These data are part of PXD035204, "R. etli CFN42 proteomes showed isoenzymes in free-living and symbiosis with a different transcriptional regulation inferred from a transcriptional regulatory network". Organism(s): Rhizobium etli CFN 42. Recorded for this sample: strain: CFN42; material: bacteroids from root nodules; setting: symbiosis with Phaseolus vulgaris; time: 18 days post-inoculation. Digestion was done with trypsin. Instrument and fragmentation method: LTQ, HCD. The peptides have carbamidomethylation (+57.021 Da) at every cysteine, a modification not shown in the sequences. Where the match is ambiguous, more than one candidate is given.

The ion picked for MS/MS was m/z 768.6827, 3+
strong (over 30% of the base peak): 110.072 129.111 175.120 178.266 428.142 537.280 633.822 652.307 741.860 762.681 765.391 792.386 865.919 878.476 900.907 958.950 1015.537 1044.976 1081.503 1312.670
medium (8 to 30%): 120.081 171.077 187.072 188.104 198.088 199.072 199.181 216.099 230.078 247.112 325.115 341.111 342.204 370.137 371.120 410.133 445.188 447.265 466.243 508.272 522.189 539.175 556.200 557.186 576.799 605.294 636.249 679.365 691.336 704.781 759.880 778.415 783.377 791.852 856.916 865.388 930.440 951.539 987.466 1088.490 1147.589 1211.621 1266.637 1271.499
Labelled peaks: 175.120 -> y1 +R, 466.243 -> y4 +SFG, 537.280 -> y5 +A, 652.307 -> y6 +D, 765.391 -> y7 +I, 878.476 -> y8 +I, 1015.537 -> y9 +H, 508.272 -> y9(2+), 576.799 -> y10(2+) +H, 1266.637 -> y12 +GG, 633.822 -> y12(2+), 691.336 -> y13(2+) +D, 741.860 -> y14(2+) +T, 792.386 -> y15(2+) +T, 865.919 -> y16(2+) +F, 930.440 -> y17(2+) +E, 958.950 -> y18(2+) +G, 1044.976 -> y20(2+) +GD, 1088.490 -> y21(2+) +S, 216.099 -> b2 +QS, 783.377 -> y15-18(2+), 856.916 -> y16-18(2+), 198.088 -> b2-18, 199.072 -> b2-17, 370.137 -> b4-18, 371.120 -> b4-17, 428.142 -> b5-17, 556.200 -> b6-18, 557.186 -> b6-17, 1271.499 -> b13-18, 636.249 -> b13-18(2+), 704.781 -> b14-18(2+), 188.104 -> a2, 762.681 -> precursor-18(3+), 187.072 -> internal GE, 230.078 -> internal GDG, 342.204 -> internal IID, 110.072 -> imm H, 120.081 -> imm F
Rank 1: QSGDGEFTTDGGHHIIDASFGR [firm]
Modified residues: none; Chemical formula: C97H142N30O36; Theoretical neutral mass: 2303.0203 Da; Precursor mass error: +2.6 ppm; Taxon: Rhizobium etli; Neutral mass: 2303.026 Da; Stretches of unproven order: G3-D4, S19-G21